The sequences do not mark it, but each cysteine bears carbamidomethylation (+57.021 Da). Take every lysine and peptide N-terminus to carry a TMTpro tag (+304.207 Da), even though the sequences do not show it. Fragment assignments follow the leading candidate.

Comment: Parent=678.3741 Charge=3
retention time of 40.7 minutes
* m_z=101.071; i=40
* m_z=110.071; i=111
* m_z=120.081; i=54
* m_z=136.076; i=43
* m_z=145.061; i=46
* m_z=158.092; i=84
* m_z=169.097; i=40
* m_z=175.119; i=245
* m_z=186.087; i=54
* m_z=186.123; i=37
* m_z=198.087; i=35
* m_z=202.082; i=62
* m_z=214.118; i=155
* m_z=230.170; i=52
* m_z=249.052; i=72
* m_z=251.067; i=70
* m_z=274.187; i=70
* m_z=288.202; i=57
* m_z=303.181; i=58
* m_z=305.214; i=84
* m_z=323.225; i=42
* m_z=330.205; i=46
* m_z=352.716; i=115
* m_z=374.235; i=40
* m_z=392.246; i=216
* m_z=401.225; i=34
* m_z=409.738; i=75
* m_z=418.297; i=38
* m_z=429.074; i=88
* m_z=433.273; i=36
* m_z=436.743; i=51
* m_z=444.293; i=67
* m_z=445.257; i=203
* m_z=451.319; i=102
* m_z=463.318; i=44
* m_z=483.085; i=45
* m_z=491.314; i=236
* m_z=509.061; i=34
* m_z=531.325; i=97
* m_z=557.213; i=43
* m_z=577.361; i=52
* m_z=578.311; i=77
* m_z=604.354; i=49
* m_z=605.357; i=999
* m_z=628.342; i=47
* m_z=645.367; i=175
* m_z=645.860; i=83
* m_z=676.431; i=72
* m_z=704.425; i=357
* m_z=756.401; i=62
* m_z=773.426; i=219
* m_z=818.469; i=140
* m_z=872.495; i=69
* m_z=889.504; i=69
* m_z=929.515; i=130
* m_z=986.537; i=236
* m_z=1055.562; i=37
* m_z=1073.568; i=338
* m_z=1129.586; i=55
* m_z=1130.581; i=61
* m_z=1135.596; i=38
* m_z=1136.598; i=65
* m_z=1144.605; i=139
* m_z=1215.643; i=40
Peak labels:
m/z 605.357: b3
m/z 704.425: b4
m/z 1073.568: y11
m/z 175.119: y1
m/z 491.314: b2
m/z 986.537: y10
m/z 773.426: y7
m/z 392.246: b1
m/z 645.367: y6
m/z 214.118: internal VN
m/z 818.469: b5
m/z 1144.605: y12
m/z 929.515: y9
m/z 531.325: y5
m/z 158.092: y1-NH3
m/z 305.214: intact tag
m/z 676.431: a4
m/z 274.187: y2
m/z 872.495: y8
m/z 889.504: b6
m/z 444.293: y4
m/z 202.082: internal NS
m/z 756.401: y7-NH3
m/z 186.087: internal NA
m/z 577.361: a3
m/z 628.342: y6-NH3
m/z 145.061: internal SG
m/z 463.318: a2
m/z 1215.643: y13
m/z 101.071: Imm-Q
m/z 186.123: internal VN-CO
m/z 1055.562: y11-H2O
Leading candidate: SVNVNAASGGVQNSGIVR
Estimated confidence: 0.99
PTMs: only the fixed ones | Calculated monoisotopic mass: 2032.0986 Da | Precursor error: +0.9 ppm | Intensity explained: 70% | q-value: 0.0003 | Protein: Protein NEDD1 (NEDD1, Q8NHV4) | Position in protein: 325-342 | Observed mass: 2032.100 Da | Order taken from the database: G15-I16

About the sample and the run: Organism(s): Homo sapiens. The peptides come from proteins digested with trypsin. Data were collected with HCD fragmentation on Q Exactive.